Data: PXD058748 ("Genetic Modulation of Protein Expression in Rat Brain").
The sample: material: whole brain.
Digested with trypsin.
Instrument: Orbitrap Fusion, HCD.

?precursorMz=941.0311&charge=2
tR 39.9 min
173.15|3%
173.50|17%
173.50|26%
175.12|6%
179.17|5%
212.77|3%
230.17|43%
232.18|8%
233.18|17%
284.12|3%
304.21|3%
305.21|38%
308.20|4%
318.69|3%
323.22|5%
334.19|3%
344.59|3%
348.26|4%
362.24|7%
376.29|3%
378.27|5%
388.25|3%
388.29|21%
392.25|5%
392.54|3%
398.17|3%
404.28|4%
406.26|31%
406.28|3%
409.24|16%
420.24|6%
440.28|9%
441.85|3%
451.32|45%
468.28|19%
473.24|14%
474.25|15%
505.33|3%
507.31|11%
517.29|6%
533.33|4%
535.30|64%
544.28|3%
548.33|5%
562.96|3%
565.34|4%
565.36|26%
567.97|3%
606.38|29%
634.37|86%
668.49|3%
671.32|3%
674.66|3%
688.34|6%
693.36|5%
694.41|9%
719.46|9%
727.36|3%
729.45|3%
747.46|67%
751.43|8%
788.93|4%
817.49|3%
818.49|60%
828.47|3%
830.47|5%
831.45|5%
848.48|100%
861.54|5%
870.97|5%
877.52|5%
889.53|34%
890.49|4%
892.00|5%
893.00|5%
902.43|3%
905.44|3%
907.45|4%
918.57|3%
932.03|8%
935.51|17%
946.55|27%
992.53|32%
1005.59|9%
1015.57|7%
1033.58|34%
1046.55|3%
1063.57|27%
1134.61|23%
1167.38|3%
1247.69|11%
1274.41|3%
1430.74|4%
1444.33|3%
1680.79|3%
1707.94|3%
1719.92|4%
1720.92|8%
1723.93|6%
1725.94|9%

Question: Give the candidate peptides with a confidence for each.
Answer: (tmtpro)-TEVLAAGSPGENK(tmtpro)
Posterior probability: 0.99

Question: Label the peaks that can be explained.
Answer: 848.48 [y5], 634.37 [b3], 747.46 [b4], 535.30 [b2], 818.49 [b5], 451.32 [y1], 305.21 [whole tag], 889.53 [b6], 1033.58 [b8], 992.53 [y7], 406.26 [b1], 606.38 [a3], 946.55 [b7], 1063.57 [y8], 565.36 [y2], 1134.61 [y9], 935.51 [y6], 1247.69 [y10], 507.31 [a2], 719.46 [a4], 694.41 [y3], 1005.59 [a8], 751.43 [y4], 932.03 [prec-H2O++], 1015.57 [b8-H2O], 517.29 [b2-H2O], 378.27 [a1], 548.33 [y2-NH3], 831.45 [y5-NH3], 861.54 [a6], 830.47 [y5-H2O], 1430.74 [b12], 398.17 [internal PGEN], 729.45 [b4-H2O], 284.12 [internal PGE], 1046.55 [y8-NH3]

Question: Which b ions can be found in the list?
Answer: b1, b2, b3, b4, b5, b6, b7, b8 and b12.

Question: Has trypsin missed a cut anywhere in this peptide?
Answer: None.